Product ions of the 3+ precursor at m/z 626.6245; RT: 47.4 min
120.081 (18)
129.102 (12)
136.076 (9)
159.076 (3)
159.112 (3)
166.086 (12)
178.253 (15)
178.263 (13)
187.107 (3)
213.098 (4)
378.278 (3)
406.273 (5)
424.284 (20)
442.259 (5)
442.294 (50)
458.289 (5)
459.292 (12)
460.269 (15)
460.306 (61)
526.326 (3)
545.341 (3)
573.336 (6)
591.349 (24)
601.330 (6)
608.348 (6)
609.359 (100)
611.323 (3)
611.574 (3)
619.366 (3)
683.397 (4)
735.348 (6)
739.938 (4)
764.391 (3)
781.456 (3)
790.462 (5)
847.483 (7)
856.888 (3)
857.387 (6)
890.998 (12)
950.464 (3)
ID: GTGGKSIYGEKFEDENF
Chance of being right: 90%
Next best: nothing close
Explained intensity: 16%
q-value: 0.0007
Protein: Peptidyl-prolyl cis-trans isomerase A (PPIA, P62937)
Protein positions: 72-88
Explained peaks: 166.086 y1, 159.076 b2, 601.330 b7, 764.391 b8, 950.464 b10, 735.348 b14^2+, 856.888 b16^2+, 573.336 a7, 120.081 immonium F, 136.076 immonium Y, 857.387 b16^2+ isotope

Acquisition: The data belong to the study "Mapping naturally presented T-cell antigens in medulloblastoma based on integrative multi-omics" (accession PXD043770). This one is from Homo sapiens. Experimental condition: material: brain tumor tissue; clinical group: medulloblastoma; extract: HLA class II immunoprecipitation (Tü39 and L243). Protease digestion: not performed. Instrument: Orbitrap Fusion Lumos, HCD.